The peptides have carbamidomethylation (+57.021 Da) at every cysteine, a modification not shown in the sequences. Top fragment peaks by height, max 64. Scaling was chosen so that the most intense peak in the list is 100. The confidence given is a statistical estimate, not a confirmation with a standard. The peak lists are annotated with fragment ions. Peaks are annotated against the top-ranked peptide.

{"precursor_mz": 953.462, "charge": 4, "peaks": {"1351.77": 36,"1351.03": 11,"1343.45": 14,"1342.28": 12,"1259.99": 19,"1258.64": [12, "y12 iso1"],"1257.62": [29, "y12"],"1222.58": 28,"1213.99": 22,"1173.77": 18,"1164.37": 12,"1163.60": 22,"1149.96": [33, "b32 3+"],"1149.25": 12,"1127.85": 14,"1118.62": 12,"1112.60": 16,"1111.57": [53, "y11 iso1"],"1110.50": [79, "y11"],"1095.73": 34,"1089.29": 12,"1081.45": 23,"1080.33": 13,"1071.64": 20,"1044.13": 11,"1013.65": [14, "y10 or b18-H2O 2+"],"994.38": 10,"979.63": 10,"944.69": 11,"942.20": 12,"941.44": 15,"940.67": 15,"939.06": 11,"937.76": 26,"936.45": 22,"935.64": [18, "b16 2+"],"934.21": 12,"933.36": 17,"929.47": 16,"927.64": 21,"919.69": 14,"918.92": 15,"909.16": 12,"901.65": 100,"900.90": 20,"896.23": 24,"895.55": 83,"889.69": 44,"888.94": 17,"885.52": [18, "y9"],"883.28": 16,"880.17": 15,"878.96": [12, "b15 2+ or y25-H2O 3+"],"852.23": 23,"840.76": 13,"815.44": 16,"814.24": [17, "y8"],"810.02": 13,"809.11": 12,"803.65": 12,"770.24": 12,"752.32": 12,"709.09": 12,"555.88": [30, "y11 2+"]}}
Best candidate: QM(+15.99)PVHYGSQDLHFVTISSPLATQM(+15.99)PQASGAAYAFK, fairly confident, 90%
Modified residues: oxidation on M2 and oxidation on M24
Chemical formula: C170H256N44O52S2
Intensity explained: 23%
Order not shown by the fragments: Q1-I16, S17-Q23, P25-Q26, S28-Y32, A33-K35

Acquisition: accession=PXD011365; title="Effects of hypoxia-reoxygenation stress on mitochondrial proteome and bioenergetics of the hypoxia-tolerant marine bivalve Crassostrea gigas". The biological material was derived from Magallana gigas. Conditions of this sample: material: gill mitochondria; extract: phosphoprotein-enriched mitochondrial proteins. For digestion, trypsin was used. Fragment m/z values are accurate only to about 0.5.